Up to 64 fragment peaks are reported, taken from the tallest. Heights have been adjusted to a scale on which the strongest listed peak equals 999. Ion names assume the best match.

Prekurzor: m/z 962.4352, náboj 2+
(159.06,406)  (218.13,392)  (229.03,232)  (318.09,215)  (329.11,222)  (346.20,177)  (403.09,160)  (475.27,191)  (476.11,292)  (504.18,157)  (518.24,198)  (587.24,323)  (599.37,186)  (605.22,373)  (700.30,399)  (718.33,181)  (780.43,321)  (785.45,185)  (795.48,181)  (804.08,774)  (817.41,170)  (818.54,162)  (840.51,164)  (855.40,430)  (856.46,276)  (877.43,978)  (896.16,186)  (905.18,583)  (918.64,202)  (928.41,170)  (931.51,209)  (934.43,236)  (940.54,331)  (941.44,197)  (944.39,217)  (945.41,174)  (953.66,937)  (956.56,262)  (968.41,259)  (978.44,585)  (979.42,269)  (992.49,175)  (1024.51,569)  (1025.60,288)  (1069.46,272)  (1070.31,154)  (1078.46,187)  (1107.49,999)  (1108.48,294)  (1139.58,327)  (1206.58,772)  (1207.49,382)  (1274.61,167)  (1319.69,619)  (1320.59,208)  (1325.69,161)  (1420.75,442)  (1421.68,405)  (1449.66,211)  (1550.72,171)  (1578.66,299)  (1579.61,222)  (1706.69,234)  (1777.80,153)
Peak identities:
- 218.13: y2 +AK
- 346.20: y3 +Q
- 475.27: y4 +E
- 855.40: y8
- 956.56: y9 +T
- 1107.49: y10 +E[Cation:Na]
- 1206.58: y11 +V
- 1319.69: y12 +L
- 1420.75: y13 +T
- 804.08: y14 2+ +W
- 905.18: y16 2+ +SD
- 318.09: b3 +DSD
- 504.18: b4 +W
- 605.22: b5 +T
- 718.33: b6 +L
- 817.41: b7 +V
- 968.41: b8 +E[Cation:Na]
- 1069.46: b9 +T
- 1320.59: b12 +PPG
- 1449.66: b13 +E
- 1578.66: b14 +E
- 1706.69: b15 +Q
- 1777.80: b16 +A
- 329.11: y3-NH3
- 896.16: y16-H2O 2+
- 587.24: b5-H2O
- 700.30: b6-H2O
- 476.11: a4
- 953.66: parent-H2O 2+
- 159.06: imm W
- 856.46: y8 iso1
- 1070.31: b9 iso1
- 1108.48: y10 iso1
- 1207.49: y11 iso1
- 1421.68: y13 iso1
- 1579.61: b14 iso1
Suggested sequence: DSDWTLVETPPGEEQAK with a sodium ion in place of a proton (+21.982 Da); the site is not settled
Confidence in the match: 90%
Measured neutral mass: 1922.856 Da

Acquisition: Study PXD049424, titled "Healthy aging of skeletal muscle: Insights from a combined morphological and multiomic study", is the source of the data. In terms of species, the sample is from Homo sapiens. Cryosections lysed in SDS buffer with sonication, reduced (TCEP), alkylated (IAA), S-Trap trypsin digestion; nano-LC C18 120 min gradient, DIA acquisition on Orbitrap with iRT standards; MaxQuant library-based LFQ. Digested with trypsin. MS instrument: Orbitrap Fusion Lumos | fragmentation: HCD. Fragment m/z values are accurate only to about 0.5.